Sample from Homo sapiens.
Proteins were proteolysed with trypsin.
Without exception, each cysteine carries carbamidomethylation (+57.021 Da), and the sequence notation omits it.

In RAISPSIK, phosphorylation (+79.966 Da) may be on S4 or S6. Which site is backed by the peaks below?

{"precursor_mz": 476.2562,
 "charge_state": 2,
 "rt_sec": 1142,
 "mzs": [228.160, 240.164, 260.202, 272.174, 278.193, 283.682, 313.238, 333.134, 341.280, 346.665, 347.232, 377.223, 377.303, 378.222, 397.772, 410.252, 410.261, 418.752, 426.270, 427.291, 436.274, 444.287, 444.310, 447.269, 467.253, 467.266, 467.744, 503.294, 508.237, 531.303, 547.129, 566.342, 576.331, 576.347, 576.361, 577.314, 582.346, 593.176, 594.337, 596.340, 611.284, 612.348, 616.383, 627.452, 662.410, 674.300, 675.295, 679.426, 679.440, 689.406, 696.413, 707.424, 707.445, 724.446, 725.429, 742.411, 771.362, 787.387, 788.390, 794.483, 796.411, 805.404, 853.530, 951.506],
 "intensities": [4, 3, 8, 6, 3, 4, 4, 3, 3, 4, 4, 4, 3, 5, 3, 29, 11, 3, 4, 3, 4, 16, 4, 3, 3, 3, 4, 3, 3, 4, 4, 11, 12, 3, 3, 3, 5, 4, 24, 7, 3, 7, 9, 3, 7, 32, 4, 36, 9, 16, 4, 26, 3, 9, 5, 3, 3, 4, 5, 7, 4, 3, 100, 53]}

The location is S4: RAIS[Phospho]PSIK. ion(s): y3 at 347.232, y4 at 444.287 and b4 at 508.237 | fits: S4 | does not fit: S6.

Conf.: very high
Identified fragments:
- 260.202: y2
- 313.238: a3
- 346.665: b6(2+)
- 347.232: y3
- 410.252: b4-98
- 426.270: y4-18
- 444.287: y4
- 467.253: precursor-18(2+)
- 467.744: precursor-17(2+)
- 508.237: b4
- 594.337: b6-98
- 611.284: y5
- 674.300: b6-18
- 675.295: b6-17
- 707.424: b7-98
- 787.387: b7-18
- 788.390: b7-17
- 805.404: b7